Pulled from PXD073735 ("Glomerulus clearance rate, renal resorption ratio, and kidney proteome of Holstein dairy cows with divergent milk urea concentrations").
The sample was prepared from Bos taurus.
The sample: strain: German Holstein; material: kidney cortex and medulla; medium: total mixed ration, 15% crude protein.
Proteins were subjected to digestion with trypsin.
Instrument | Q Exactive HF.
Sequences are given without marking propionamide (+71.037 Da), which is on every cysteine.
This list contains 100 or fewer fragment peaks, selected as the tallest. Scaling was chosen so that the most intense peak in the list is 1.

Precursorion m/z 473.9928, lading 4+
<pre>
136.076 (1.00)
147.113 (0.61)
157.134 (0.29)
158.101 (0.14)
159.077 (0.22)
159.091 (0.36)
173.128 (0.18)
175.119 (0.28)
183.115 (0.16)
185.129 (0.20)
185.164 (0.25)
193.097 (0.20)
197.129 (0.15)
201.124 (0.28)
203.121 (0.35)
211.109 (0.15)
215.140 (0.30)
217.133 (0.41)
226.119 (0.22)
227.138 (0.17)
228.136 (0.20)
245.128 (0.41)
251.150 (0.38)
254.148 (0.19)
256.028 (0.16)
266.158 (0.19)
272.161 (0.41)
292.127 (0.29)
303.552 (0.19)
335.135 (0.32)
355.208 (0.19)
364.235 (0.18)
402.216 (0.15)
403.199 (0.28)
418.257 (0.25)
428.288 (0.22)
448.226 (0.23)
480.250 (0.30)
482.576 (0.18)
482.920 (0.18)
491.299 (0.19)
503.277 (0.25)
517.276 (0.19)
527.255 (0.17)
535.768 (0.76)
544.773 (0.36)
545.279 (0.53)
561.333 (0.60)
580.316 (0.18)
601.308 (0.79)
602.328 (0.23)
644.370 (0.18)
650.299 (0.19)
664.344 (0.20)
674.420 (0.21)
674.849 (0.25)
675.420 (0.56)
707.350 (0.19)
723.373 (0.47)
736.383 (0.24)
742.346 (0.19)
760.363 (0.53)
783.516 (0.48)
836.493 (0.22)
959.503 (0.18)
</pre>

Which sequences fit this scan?
LNGYPFLEAKEEFAHK (99%)

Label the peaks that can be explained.
147.113 [y1 +K], 355.208 [y3 +AH], 211.109 [y5+++ +EF], 760.363 [y6 +E], 959.503 [y8 +AK], 480.250 [y8++], 544.773 [y9++ +E], 601.308 [y10++ +L], 674.849 [y11++ +F], 723.373 [y12++ +P], 228.136 [b2 +LN], 448.226 [b4 +GY], 545.279 [b5 +P], 742.346 [y6-H2O], 535.768 [y9-H2O++], 527.255 [b5-H2O], 517.276 [a5], 335.135 [int(NGY)], 136.076 [Y immonium]

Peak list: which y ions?
y1, y3, y5, y6, y8, y9, y10, y11 and y12.

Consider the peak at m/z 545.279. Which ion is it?
mz=545.279; ion=b5; description=the first 5 residues (LNGYP), charge 1+

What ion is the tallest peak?
The peak at m/z 136.076 comes from Y immonium, that is, the immonium ion of tyrosine.